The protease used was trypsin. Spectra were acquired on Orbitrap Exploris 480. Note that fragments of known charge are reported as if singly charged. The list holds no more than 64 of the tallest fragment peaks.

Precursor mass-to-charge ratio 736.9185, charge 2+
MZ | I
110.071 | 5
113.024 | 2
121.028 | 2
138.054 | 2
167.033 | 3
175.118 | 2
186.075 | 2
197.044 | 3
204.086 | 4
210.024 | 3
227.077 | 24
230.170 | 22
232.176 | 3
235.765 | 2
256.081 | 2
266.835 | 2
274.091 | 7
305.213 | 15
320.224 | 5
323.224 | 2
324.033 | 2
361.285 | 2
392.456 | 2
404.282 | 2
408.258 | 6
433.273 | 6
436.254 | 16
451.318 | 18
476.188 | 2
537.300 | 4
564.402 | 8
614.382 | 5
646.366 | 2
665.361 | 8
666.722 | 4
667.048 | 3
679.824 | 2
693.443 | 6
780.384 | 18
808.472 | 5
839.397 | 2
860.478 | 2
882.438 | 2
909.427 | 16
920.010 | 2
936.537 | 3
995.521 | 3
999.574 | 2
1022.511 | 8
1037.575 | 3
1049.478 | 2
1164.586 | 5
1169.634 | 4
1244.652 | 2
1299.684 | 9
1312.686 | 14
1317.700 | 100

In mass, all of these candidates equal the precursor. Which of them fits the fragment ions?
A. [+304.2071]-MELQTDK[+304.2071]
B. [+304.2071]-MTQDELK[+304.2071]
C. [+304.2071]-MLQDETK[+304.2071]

Option B, [+304.2071]-MTQDELK[+304.2071]. Compare the matched b and y ions: 4 for A, 12 for B and 4 for C.

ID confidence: 99%
Annotation: {"y1": 451.318, "y2": 564.402, "y3": 693.443, "y4": 808.472, "y5": 936.537, "y6": 1037.575, "b1": 436.254, "b2": 537.300, "b3": 665.361, "b4": 780.384, "b5": 909.427, "b6": 1022.511, "a1": 408.258, "cleaved tag": 305.213}